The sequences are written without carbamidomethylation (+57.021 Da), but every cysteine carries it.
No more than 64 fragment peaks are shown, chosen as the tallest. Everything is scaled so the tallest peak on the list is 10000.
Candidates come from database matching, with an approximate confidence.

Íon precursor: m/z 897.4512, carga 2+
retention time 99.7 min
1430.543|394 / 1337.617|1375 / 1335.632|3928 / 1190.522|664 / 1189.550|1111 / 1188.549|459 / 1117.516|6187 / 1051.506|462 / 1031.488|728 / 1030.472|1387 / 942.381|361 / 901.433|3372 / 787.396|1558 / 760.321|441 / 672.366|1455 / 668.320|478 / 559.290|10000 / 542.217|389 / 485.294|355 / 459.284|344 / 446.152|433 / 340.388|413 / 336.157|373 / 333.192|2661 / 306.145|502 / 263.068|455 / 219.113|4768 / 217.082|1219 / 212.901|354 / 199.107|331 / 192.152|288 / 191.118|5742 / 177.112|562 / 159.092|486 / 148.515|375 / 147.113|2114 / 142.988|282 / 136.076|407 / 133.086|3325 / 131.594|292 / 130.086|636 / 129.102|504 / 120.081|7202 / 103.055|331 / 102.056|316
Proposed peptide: [Acetyl]-LFRFASENDLPEWK (99%)
Molecular formula: C84H120N20O24 | Monoisotopic mass: 1792.8784 Da | Precursor mass error: +5.2 ppm | Intensity explained: 79% | Protein's organism: Homo sapiens | Neutral mass: 1792.888 Da
Assigned peaks: imm E at 102.06 | imm F at 120.08 | y_1-H2O at 129.10 | y_1-NH3 at 130.09 | y_1 at 147.11 | imm W at 159.09 | int FA-CO at 191.12 | int SE at 217.08 | int FA at 219.11 | int FAS at 306.15 | y_2 at 333.19 | int SEND at 446.15 | y_4 at 559.29 | y_11++ at 668.32 | y_5 at 672.37 | y_6 at 787.40 | y_7 at 901.43 | y_8 at 1030.47 | y_9 at 1117.52 | y_10 at 1188.55 | y_11 at 1335.63

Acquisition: The sample was obtained from Homo sapiens. Sample details: strain: MCF7; material: cell line. Digestion was done with trypsin. Dissociation method: HCD.